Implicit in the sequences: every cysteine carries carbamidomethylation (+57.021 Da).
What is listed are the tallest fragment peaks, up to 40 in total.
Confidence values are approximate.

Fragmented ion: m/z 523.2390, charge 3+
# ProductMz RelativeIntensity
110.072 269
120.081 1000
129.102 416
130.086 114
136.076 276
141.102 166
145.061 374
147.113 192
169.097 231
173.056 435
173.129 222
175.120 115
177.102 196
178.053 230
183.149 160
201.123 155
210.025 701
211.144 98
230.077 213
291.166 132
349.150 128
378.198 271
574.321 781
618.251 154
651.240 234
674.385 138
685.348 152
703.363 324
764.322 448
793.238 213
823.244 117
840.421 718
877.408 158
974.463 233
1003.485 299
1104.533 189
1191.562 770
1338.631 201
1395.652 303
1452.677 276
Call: N[Deamidated]GGFSTYHEPVSGSK, 0.95
Modifications: deamidation on N1
Formula: C68H98N18O25
Calculated mass: 1566.6951 Da
Precursor mass error: +0.1 ppm
Backbone bonds with an ion: 12 of 14
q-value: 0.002
Precursor neutral mass: 1566.695 Da
Ion assignments: y1 147.113, y3 291.166, y4 378.198, y6 574.321, y7 703.363, y8 840.421, y9 1003.485, y10 1104.533, y11 1191.562, y12 1338.631, y13 1395.652, y14 1452.677, b2 173.056, b3 230.077, y1-H2O 129.102, y1-NH3 130.086, y7-H2O 685.348, a2 145.061, int. GGFS 349.150, Imm-H 110.072, Imm-F 120.081, Imm-Y 136.076

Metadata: Proteins were cut into peptides with trypsin. The peak lists were processed by MaxQuant, which moves fragments of known charge to their 1+ m/z.